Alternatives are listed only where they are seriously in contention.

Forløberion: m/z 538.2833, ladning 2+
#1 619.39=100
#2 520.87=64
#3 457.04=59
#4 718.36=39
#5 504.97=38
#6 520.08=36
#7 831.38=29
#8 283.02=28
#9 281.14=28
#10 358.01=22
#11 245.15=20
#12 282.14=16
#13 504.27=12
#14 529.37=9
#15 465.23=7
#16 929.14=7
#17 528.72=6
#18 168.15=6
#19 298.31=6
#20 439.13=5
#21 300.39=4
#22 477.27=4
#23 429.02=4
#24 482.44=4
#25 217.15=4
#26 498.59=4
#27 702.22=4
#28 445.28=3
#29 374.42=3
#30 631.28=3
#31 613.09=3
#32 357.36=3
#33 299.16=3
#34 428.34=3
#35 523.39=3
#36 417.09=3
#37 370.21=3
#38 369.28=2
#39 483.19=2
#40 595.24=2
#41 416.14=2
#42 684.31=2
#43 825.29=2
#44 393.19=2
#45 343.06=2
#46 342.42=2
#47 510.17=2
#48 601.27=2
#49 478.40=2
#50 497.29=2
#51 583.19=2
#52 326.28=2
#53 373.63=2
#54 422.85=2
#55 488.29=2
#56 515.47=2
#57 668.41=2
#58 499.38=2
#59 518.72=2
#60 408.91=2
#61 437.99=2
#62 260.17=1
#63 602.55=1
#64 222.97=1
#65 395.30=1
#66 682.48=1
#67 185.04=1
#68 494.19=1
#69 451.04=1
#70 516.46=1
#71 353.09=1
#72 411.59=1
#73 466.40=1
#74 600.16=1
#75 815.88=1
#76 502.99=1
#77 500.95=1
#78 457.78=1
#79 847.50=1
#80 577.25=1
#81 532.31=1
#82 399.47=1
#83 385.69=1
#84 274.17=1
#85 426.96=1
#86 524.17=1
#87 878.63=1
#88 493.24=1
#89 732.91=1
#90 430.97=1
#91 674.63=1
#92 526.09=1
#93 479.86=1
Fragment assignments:
  445.28 y(4)
  619.39 y(6)
  718.36 y(7)
  831.38 y(8)
  416.14 y(8)++
  245.15 b(2)
  358.01 b(3)
  457.04 b(4)
  631.28 b(6)
  702.22 b(7)
  439.13 b(4)-H2O
  613.09 b(6)-H2O
  684.31 b(7)-H2O
  429.02 a(4)
  529.37 p-H2O++
Suggested sequence: DELVSSANLK - confident, 99%
Modified residues: none; Error: -3.4 ppm; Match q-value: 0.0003; Protein: Os01g0583200 protein (Os01g0583200, Q5ZB81); Location: 218-227; Protein's organism: Oryza sativa; Residues the ladder does not order: D1-E2, N8-K10

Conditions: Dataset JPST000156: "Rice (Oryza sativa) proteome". Organism of origin: Oryza sativa. Recorded for this sample: material: undifferentiated cultured cells; extract: tryptic digest; fraction: IEF fraction 1. Proteolysis: trypsin. MS/MS acquired on LTQ Orbitrap. Expect fragment mass errors of up to 0.5 m/z.